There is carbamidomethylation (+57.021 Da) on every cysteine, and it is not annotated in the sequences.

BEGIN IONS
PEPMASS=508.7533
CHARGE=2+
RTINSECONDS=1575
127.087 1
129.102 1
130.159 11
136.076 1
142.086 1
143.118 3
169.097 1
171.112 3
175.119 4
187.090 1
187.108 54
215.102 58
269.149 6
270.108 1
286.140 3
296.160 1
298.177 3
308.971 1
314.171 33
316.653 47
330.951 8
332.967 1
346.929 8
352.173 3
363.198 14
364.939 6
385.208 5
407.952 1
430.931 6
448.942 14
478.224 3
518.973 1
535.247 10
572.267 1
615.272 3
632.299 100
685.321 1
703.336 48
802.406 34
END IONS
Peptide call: DVVAPGDSTR (confidence 99%)
Mods: none; Formula: C41H69N13O17; Error: -1.4 ppm; Bond coverage: 7 of 9; Protein: Ubiquitin-like modifier-activating enzyme ATG7 (ATG7, O95352); Position in protein: 555-564; Taxon: Homo sapiens; Precursor neutral mass: 1015.492 Da
Peak labels:
- y6, 632.299
- b2, 215.102
- a2, 187.108
- y7, 703.336
- y6²⁺, 316.653
- y8, 802.406
- b3, 314.171
- y3, 363.198
- y5, 535.247
- b4, 385.208
- y1, 175.119
- y7²⁺, 352.173
- y6-NH3, 615.272
- y4, 478.224
- int. VA, 171.112
- int. VA-CO, 143.118
- y7-H2O, 685.321
- int. PGD, 270.108
- int. AP, 169.097
- b3-H2O, 296.160

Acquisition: The biological source of the sample is Homo sapiens. Fragmentation technique: HCD.